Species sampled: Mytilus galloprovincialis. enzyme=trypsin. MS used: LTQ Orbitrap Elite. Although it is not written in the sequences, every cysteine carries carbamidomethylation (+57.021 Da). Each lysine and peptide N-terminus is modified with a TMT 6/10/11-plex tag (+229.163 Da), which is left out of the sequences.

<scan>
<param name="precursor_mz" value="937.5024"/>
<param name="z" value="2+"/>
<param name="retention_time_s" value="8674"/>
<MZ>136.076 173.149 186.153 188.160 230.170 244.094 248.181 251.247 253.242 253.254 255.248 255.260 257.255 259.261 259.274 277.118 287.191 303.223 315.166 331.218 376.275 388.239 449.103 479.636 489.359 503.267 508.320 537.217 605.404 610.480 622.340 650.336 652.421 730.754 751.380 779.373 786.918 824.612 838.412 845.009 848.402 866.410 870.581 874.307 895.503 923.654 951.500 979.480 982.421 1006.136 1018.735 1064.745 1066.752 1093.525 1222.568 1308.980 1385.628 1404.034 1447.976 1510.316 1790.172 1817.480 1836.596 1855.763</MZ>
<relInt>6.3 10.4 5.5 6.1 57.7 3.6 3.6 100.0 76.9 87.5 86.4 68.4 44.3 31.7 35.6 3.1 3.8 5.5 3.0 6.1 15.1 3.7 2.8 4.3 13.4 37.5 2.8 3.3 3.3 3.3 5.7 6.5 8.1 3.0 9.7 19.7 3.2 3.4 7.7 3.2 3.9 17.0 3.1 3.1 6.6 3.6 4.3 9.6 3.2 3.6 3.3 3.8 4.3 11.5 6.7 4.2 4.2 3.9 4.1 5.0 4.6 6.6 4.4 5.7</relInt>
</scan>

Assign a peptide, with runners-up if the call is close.
* TGDFESLNEYLK 0.99

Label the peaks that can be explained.
376.275 [y1], 489.359 [y2], 652.421 [y3], 895.503 [y5], 331.218 [b1], 388.239 [b2], 503.267 [b3], 650.336 [b4], 779.373 [b5], 866.410 [b6], 979.480 [b7], 1093.525 [b8], 1222.568 [b9], 1385.628 [b10], 848.402 [b6-H2O], 303.223 [a1], 622.340 [a4], 751.380 [a5], 838.412 [a6], 951.500 [a7], 136.076 [Y immonium], 230.170 [cleaved tag]

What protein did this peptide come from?
Ion transport domain-containing protein (MGAL_10B009015, A0A8B6GIP7), residues 140 to 151.

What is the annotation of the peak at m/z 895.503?
m/z 895.503 = y5; the last 5 residues (NEYLK), charge 1+.